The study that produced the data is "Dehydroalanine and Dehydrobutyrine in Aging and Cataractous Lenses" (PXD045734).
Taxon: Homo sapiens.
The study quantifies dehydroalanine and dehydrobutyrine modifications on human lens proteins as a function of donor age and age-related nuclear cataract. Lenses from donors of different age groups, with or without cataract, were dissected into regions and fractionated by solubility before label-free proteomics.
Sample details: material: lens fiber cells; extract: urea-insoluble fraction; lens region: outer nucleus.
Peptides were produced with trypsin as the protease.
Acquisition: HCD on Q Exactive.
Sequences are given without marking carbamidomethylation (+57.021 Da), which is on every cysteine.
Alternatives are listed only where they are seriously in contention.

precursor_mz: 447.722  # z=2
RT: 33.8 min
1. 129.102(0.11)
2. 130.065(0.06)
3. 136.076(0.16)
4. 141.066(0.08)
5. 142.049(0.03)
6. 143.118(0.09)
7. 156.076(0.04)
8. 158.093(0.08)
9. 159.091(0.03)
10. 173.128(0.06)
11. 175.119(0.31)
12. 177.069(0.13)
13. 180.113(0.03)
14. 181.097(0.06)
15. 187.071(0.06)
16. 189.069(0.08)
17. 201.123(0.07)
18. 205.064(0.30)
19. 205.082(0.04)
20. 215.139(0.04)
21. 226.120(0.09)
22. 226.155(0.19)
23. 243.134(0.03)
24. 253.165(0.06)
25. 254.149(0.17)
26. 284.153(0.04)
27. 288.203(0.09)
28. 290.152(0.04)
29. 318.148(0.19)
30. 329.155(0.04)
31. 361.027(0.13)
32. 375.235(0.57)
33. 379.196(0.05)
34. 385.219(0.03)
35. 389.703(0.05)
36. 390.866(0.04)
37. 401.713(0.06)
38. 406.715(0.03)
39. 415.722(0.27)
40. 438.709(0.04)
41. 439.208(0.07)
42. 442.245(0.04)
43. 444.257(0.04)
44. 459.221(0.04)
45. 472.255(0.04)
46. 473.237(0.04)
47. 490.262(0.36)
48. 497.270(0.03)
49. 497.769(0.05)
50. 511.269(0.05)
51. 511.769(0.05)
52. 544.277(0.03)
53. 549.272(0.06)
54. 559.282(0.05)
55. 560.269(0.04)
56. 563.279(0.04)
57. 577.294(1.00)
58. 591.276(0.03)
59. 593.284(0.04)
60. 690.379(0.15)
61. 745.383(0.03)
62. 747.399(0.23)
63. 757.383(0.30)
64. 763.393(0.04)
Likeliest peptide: M[Oxidation]GLSDSIR
Confidence: 99%
Modified residues: oxidation on M1 | Theoretical neutral mass: 893.4277 Da | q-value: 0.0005 | Order not fixed by the main ion series: none
Peak assignments:
  141.066 b2-CH4SO
  158.093 y1-NH3
  173.128 int LS-CO
  175.119 y1
  177.069 a2
  201.123 int LS
  205.064 b2
  254.149 b3-CH4SO
  288.203 y2
  290.152 a3
  318.148 b3
  375.235 y3
  415.722 precursor-CH4SO 2+
  439.208 precursor-NH3 2+
  472.255 y4-H2O
  473.237 y4-NH3
  490.262 y4
  559.282 y5-H2O
  560.269 y5-NH3
  577.294 y5
  690.379 y6
  747.399 y7